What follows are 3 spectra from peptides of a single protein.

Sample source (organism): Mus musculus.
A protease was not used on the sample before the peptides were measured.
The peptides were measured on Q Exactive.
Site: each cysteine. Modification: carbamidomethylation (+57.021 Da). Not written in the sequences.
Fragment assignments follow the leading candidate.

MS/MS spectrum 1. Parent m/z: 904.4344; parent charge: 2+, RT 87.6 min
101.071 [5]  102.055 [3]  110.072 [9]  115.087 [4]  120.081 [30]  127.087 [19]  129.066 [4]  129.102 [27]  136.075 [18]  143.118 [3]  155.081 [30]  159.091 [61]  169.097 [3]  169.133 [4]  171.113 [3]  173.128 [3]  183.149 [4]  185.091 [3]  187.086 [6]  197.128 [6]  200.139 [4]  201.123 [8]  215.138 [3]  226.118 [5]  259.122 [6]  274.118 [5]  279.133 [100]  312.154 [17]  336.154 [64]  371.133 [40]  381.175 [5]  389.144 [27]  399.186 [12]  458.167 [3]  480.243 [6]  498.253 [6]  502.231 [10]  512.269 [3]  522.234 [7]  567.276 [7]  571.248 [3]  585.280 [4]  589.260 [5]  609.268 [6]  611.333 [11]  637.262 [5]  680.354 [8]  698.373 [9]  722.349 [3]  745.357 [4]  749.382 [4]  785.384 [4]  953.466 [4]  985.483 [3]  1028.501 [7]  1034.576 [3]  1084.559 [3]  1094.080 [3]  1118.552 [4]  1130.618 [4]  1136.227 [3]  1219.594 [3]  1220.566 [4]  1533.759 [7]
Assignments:
mz,ion
279.133,y2 +PY
336.154,y3 +G
522.234,y4 +W
609.268,y5 +S
722.349,y6 +L
1219.594,y11
389.144,b3 +DSW
502.231,b4 +I
589.260,b5 +S
785.384,b7 +PV
371.133,b3-H2O
571.248,b5-H2O
127.087,internal-GP-CO
155.081,internal-GP
169.133,internal-PV-CO
173.128,internal-IS-CO
185.091,internal-SP
197.128,internal-PV
201.123,internal-IS
274.118,internal-SW
312.154,internal-PVD
399.186,internal-SPVD
498.253,internal-PVDSV
136.075,imm. Y
159.091,imm. W
Proposed sequence: DSWISPVDSVLSWGPY
Match probability: 99%
Close rivals: none found

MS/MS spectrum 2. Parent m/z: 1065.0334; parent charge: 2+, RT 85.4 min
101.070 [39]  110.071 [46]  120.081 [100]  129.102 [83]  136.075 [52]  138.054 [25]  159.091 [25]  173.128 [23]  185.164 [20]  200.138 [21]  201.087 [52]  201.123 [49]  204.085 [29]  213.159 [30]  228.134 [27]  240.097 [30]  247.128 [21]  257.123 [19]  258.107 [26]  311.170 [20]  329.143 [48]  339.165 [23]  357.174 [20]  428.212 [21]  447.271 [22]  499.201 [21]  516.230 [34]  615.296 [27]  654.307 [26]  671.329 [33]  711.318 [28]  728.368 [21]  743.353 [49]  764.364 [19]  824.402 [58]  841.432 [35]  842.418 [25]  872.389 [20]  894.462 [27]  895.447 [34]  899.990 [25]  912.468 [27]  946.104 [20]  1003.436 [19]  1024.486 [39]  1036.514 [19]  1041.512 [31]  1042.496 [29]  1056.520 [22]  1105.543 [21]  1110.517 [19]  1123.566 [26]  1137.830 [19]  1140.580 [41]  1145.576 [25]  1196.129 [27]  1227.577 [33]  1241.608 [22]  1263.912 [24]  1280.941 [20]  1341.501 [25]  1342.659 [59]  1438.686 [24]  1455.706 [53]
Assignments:
mz,ion
247.128,y2 +LD
201.123,b2 +SL
671.329,b6
728.368,b7 +G
841.432,b8 +L
912.468,b9 +A
1041.512,b10 +E
1140.580,b11 +V
1342.659,b13 +SD
1455.706,b14 +I
654.307,b6-NH3
711.318,b7-NH3
824.402,b8-NH3
894.462,b9-H2O
895.447,b9-NH3
1024.486,b10-NH3
1123.566,b11-NH3
1438.686,b14-NH3
173.128,a2
1056.520,precursor-NH3++
329.143,internal-AEQ
339.165,internal-EQV-H2O
357.174,internal-EQV
428.212,internal-AEQV
101.070,imm. Q
Proposed sequence: SLLDNQGLAEVSDIAEQVLD
Match probability: 99%
Close rivals: none found

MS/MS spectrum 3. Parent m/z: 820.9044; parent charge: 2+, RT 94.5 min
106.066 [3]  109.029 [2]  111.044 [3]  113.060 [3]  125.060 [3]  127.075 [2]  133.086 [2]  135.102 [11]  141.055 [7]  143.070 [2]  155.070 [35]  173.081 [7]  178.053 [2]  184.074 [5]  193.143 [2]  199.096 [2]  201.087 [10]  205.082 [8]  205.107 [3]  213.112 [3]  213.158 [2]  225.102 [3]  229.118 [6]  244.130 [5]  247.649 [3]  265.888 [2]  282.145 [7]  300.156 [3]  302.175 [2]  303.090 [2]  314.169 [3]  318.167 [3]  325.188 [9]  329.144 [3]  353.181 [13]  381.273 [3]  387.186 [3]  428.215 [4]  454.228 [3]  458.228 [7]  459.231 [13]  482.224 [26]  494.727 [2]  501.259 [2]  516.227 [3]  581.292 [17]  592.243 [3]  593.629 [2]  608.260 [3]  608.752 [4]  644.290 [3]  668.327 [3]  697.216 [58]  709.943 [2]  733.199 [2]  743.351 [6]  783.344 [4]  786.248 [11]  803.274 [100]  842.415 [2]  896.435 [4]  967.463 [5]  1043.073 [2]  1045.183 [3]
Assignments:
mz,ion
205.082,y2 +DA
318.167,y3 +L
282.145,b3 +[Gln->pyro-Glu]-QGL
353.181,b4 +A
482.224,b5 +E
581.292,b6 +V
668.327,b7 +S
783.344,b8 +D
896.435,b9 +I
967.463,b10 +A
300.156,y3-H2O
325.188,a4
454.228,a5
Proposed sequence: [Gln->pyro-Glu]-QGLAEVSDIAEQVLDA
Match probability: 99%
Close rivals: none found

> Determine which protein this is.
Retinoid-inducible serine carboxypeptidase (Scpep1, Q920A5).

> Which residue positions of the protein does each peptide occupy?
DSWISPVDSVLSWGPY (200-215), SLLDNQGLAEVSDIAEQVLD (220-239), QGLAEVSDIAEQVLDA (225-240).

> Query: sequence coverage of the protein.
Coverage by residue: 37 of 452 (8%).